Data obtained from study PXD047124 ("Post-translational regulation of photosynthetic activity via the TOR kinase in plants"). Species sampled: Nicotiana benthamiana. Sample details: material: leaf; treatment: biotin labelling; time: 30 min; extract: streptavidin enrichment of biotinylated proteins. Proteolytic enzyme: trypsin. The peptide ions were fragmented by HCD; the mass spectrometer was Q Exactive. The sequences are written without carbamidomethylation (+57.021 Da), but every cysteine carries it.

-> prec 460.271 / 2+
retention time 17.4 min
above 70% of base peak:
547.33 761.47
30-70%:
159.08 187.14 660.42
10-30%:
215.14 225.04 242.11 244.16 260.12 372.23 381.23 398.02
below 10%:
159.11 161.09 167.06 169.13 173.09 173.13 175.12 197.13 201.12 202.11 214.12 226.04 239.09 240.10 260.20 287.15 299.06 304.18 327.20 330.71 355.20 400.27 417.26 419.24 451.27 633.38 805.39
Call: SATLFRPK
Confidence in the match: 0.99
Alternative assignments: -
Formula: C42H70N12O11 | Backbone bonds with an ion: 5 of 7 | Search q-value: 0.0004 | Neutral mass: 918.527 Da
Ions assigned: 159.08 is b2, 173.09 is internal AT, 187.14 is internal TL-CO, 197.13 is internal TL-H2O, 215.14 is internal TL, 242.11 is b3-H2O, 244.16 is y2, 260.12 is b3, 304.18 is internal FR, 330.71 is y5²⁺, 355.20 is b4-H2O, 372.23 is y6-H2O²⁺, 381.23 is y6²⁺, 400.27 is y3, 417.26 is internal LFR, 451.27 is p-H2O²⁺, 547.33 is y4, 660.42 is y5, 761.47 is y6